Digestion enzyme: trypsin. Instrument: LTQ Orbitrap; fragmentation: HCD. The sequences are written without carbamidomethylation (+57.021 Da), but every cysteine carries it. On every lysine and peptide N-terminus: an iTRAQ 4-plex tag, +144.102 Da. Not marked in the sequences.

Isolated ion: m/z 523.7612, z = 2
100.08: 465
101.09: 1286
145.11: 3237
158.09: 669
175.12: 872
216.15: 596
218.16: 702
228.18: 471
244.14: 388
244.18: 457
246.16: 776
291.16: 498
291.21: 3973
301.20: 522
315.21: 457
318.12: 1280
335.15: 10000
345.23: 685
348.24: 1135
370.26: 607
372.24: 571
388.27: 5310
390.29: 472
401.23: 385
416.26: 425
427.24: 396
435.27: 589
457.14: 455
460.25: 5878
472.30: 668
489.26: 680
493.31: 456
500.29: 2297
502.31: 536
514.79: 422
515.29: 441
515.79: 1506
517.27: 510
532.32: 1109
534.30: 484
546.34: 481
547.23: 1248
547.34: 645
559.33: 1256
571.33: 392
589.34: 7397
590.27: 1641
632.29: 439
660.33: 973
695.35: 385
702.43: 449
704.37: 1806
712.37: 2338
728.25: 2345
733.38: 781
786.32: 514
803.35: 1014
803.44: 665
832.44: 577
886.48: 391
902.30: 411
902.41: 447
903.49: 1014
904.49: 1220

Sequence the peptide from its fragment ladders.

Charge 2+ and m/z 523.7612 put the neutral mass of the precursor at 1045.508 Da.

Here is the y series, read from the C-terminus and starting from water plus a proton (19.018):
y1 175.12: +156.10 = R
y2 335.15: +160.03 = C(+57.02)
y4 547.23: +212.08 = a gap (could be D + P, in either order)
y6 803.35: +256.12 = a mass that would fit Q + Q
Remainder from the last y ion to MH+: 243.17 = V with the terminal +144.10

b series, N-terminal end first, starting from the mass of a proton (1.007):
b1 244.18: +243.17 = V with the terminal +144.10
b2 372.24: +128.06 = Q
b3 500.29: +128.05 = Q
b5 712.37: +212.08 = a gap (could be D + P, in either order)
Last b -> MH+ - H2O (whole peptide): 316.13 = a gap (could be C(+57.02) + R, in either order)

Partial sequence: VQQ[gap 212.08]CR.

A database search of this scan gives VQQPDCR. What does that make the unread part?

Gap 212.08 -> PD (212.080)
Its calculated mass is 1045.510 Da, and the precursor gives 1045.508.

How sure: firm
Explained peaks:
145.11: tag ion
158.09: y1-NH3
175.12: y1
244.18: b1
318.12: y2-NH3
335.15: y2
372.24: b2
472.30: a3
500.29: b3
547.23: y4
695.35: b5-NH3
712.37: b5
786.32: y6-NH3
803.35: y6